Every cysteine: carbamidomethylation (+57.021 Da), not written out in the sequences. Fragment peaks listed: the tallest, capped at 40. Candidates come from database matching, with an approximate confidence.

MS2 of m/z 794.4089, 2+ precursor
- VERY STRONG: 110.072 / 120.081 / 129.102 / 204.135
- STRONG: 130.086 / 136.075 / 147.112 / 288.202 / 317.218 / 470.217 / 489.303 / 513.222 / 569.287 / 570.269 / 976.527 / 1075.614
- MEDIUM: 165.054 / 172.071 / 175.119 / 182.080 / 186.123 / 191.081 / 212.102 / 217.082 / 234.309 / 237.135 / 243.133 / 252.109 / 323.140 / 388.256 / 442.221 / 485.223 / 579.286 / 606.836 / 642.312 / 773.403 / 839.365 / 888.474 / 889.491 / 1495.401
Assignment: (+43.01)-FANHVSGTLETALGK (prob. 99%)
Modified residues: carbamylation on the N-terminus | Chemical formula: C69H110N20O23 | Theoretical neutral mass: 1586.8053 Da | Precursor error: -1.3 ppm | Bond coverage: 10 of 14 | Protein: Gasdermin-E (GSDME, O60443) | Residues: 84-98 | Taxon: Homo sapiens
Fragment ions: 110.072 (imm. H), 120.081 (imm. F), 129.102 (y1-H2O), 130.086 (y1-NH3), 147.112 (y1), 186.123 (y2-H2O), 191.081 (b1), 204.135 (y2), 237.135 (int. HV), 243.133 (int. LE), 252.109 (int. NH), 317.218 (y3), 388.256 (y4), 485.223 (a4), 489.303 (y5), 513.222 (b4), 606.836 (y12²⁺), 839.365 (b8-H2O), 889.491 (y9), 976.527 (y10), 1075.614 (y11)

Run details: The sample derives from Homo sapiens. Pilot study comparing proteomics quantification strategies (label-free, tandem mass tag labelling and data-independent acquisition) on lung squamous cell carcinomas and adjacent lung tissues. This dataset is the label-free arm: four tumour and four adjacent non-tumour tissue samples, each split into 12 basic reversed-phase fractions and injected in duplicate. Experimental condition: material: lung tissue; clinical group: lung squamous cell carcinoma tumor; method: label-free LC-MS/MS, Q Exactive, basic reversed-phase fractionation; fraction: bRPLC fraction 07. Peptides were produced with trypsin as the protease. Dissociation method: HCD.